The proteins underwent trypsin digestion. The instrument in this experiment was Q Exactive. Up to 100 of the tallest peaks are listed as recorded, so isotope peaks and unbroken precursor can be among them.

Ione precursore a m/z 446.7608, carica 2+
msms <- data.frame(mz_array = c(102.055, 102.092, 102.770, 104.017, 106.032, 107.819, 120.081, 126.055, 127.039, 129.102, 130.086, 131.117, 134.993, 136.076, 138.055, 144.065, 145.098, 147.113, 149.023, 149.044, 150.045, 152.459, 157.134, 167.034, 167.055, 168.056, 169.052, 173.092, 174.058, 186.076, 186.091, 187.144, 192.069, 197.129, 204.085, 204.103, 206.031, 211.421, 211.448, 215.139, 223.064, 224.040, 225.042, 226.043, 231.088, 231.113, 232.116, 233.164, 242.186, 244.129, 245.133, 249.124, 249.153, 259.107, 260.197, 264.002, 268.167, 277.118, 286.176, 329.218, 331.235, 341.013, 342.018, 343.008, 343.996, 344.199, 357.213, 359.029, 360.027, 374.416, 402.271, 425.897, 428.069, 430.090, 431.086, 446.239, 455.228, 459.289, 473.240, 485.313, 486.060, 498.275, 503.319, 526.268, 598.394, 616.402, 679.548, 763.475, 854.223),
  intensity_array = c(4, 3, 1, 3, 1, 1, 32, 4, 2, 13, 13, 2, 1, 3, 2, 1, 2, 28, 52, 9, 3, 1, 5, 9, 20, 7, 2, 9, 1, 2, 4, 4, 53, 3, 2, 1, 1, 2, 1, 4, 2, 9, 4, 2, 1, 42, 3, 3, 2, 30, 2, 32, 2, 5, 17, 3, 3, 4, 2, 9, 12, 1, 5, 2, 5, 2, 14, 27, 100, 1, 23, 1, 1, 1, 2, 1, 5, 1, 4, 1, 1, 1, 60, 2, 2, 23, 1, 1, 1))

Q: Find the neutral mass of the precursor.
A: 891.507 Da, the result of (m/z minus 1.00728) times 2.

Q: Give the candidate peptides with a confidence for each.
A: EFITAAIK, 0.99

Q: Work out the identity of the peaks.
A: y5 503.32 | imm(F) 120.08 | a2 249.12 | internal TAA 244.13 | y1 147.11 | y4 402.27 | y6 616.40 | y2 260.20 | internal ITAA 357.21 | y1-H2O 129.10 | y1-NH3 130.09 | y3 331.24 | b2-H2O 259.11 | a1 102.06 | b2 277.12 | b4-H2O 473.24 | internal ITA-H2O 268.17 | internal ITA 286.18 | y2-H2O 242.19 | internal TAA isotope 245.13 | y6-H2O 598.39 | y5-H2O 485.31 | y7 763.48

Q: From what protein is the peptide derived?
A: Pyridoxine kinase (pdxK, P39610), residues 241 to 248.

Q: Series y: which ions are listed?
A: y1, y2, y3, y4, y5, y6 and y7.

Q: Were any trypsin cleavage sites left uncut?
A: Zero missed sites.

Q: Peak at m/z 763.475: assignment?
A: Ion: y7. m/z: 763.475. Corresponds to the last 7 residues (FITAAIK), charge 1+.